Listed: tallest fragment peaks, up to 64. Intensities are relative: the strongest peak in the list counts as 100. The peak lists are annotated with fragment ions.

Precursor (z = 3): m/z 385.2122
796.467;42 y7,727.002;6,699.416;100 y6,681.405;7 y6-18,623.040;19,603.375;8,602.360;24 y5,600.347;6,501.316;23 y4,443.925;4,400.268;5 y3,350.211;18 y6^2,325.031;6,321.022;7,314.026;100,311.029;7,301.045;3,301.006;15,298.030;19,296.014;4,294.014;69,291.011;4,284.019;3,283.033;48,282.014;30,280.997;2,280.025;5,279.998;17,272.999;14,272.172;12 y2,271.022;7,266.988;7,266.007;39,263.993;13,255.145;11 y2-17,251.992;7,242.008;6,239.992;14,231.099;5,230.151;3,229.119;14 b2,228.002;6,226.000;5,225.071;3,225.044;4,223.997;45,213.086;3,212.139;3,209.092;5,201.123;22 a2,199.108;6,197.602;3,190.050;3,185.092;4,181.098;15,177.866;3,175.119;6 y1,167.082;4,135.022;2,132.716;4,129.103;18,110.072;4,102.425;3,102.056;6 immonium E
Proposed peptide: VEEPPTTKPR - firm, 99%
Modifications: none
Chemical formula: C50H84N14O17
Mass error: +0.8 ppm
Explained intensity: 31%
Bonds covered: 8 of 9
Protein: Ras-related protein Rab-32 (Rab32, Q9CZE3)
Position in protein: 210-219
Species: Mus musculus
Measured neutral mass: 1152.615 Da
Specificity: one end was not made by the enzyme
Residues the ladder does not order: V1-E2

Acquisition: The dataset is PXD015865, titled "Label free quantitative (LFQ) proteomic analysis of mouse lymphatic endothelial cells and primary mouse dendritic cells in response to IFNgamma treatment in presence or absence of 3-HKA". The specimen is from Mus musculus. Label-free proteomics of mouse lymphatic endothelial cells and primary dendritic cells treated with IFN-gamma with or without the biogenic amine 3-HKA. Lysates were fractionated by 1D gel into bands and analysed in triplicate to find pathways that 3-HKA changes. Cell lysates separated by 1D SDS-PAGE, 8 gel bands per lane, in-gel reduction, alkylation and trypsin/Lys-C/GluC digestion, C18 desalting; nanoLC 120 min gradient, Q Exactive HF, DDA, positive mode. Recorded for this sample: extract: total cell lysate, 1D gel bands. The protease here was trypsin.